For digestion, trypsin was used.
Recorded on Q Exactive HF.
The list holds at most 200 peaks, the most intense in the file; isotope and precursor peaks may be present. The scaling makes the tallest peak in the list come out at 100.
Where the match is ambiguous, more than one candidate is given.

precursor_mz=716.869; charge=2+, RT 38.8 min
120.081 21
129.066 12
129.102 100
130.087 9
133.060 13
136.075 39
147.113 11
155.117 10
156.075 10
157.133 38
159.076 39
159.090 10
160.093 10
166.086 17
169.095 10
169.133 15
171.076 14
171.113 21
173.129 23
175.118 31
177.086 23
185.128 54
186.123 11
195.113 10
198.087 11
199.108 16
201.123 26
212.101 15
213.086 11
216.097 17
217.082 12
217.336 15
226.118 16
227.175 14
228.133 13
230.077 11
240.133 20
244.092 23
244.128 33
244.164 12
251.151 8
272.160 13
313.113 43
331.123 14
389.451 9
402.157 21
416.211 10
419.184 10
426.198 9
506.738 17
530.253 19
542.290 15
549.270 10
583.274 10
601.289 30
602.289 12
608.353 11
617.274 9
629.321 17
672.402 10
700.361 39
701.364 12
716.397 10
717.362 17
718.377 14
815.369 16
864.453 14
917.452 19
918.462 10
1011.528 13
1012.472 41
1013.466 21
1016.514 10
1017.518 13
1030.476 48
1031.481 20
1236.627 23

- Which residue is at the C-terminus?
  S = serine.

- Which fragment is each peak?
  {"177.086": "y2", "159.076": "b2", "402.157": "b4", "530.253": "b5", "601.289": "b6", "700.361": "b7", "1030.476": "b10", "272.160": "y3-H2O", "629.321": "y12-NH3++", "583.274": "b6-H2O", "1012.472": "b10-H2O", "506.738": "b10-H2O++", "313.113": "SDQ-H2O internal", "331.123": "SDQ internal", "602.289": "b6 iso1", "701.364": "b7 iso1", "1031.481": "b10 iso1"}

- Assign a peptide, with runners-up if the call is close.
  ASDQKAVDQSILAS, 99%